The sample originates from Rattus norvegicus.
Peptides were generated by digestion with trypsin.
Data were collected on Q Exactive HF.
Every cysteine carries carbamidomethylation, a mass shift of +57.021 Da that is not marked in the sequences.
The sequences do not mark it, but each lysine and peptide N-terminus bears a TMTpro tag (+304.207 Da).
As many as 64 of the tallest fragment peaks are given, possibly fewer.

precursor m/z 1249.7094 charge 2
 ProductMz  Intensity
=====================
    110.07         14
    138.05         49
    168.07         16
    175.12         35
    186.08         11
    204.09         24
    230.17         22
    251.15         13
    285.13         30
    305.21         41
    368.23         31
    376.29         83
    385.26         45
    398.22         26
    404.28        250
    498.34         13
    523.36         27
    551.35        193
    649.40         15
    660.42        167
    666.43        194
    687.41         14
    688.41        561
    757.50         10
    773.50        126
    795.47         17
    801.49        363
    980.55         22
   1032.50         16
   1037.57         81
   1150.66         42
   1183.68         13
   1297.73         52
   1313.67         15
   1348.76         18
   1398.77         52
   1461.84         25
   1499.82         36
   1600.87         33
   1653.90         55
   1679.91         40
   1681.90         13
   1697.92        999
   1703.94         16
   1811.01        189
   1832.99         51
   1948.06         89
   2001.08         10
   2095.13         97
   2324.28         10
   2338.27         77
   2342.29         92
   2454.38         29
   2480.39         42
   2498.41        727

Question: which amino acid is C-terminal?
Arginine, symbol R.

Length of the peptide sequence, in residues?
It contains 20 residues.

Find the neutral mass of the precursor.
With 1.00728 as the proton mass, (m/z − 1.00728) × 2 = 2497.404 Da.

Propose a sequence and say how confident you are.
VFHLPTTTFIGGQEPALPLR
Reliability: 0.99

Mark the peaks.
[(110.07, "H immonium"), (175.12, "y1+"), (251.15, "internal-HL"), (285.13, "internal-FH"), (305.21, "whole tag"), (368.23, "y3-NH3+"), (376.29, "a1+"), (385.26, "y3+"), (398.22, "internal-FHL"), (404.28, "b1+"), (498.34, "y4+"), (523.36, "a2+"), (551.35, "b2+"), (649.40, "y6-NH3+"), (660.42, "a3+"), (666.43, "y6+"), (688.41, "b3+"), (773.50, "a4+"), (795.47, "y7+"), (801.49, "b4+"), (980.55, "y9+"), (1037.57, "y10+"), (1150.66, "y11+"), (1183.68, "b8-H2O+"), (1297.73, "y12+"), (1348.76, "b9+"), (1398.77, "y13+"), (1461.84, "b10+"), (1499.82, "y14+"), (1600.87, "y15+"), (1679.91, "y16-H2O+"), (1697.92, "y16+"), (1703.94, "b13+"), (1811.01, "y17+"), (1832.99, "b14+"), (1948.06, "y18+"), (2001.08, "b16+"), (2095.13, "y19+"), (2324.28, "b19+"), (2498.41, "precursor+")]

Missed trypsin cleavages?
The peptide contains none.